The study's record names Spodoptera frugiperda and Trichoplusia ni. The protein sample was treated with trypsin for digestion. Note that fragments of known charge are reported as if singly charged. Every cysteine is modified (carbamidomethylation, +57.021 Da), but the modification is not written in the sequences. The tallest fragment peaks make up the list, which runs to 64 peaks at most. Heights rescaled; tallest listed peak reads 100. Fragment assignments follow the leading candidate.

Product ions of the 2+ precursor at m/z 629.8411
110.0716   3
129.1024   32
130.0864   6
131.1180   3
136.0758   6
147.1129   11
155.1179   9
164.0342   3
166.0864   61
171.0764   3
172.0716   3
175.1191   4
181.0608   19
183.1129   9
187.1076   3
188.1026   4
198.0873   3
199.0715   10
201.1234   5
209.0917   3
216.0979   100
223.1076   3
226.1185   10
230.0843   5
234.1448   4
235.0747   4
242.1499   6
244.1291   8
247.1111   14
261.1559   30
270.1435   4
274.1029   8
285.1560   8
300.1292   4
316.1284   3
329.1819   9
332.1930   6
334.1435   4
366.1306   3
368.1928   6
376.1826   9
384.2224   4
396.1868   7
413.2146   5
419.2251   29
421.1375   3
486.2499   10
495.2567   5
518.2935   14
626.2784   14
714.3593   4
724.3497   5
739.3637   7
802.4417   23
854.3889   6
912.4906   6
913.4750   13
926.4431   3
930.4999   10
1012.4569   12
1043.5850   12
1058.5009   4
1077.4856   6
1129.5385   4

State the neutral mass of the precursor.
The calculation (m/z − 1.00728) × 2 returns 1257.668 Da.

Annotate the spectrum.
{"147.1129": "y1", "261.1559": "y2", "332.1930": "y3", "419.2251": "y4", "518.2935": "y5", "802.4417": "y8", "930.4999": "y9", "1043.5850": "y10", "216.0979": "b2", "329.1819": "b3", "129.1024": "y1-H2O", "130.0864": "y1-NH3", "244.1291": "y2-NH3", "912.4906": "y9-H2O", "913.4750": "y9-NH3", "198.0873": "b2-H2O", "199.0715": "b2-NH3", "188.1026": "a2", "172.0716": "int(GN)", "187.1076": "int(VS)", "242.1499": "int(QI)", "285.1560": "int(GNI)", "300.1292": "int(QGN)", "384.2224": "int(GNIV)", "413.2146": "int(IQGN)"}

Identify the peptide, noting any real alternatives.
1) SQIQGNIVSANK (0.99)

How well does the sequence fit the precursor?
From the calculated m/z, 629.8411, an error of -0.1 ppm follows.

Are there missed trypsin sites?
None present.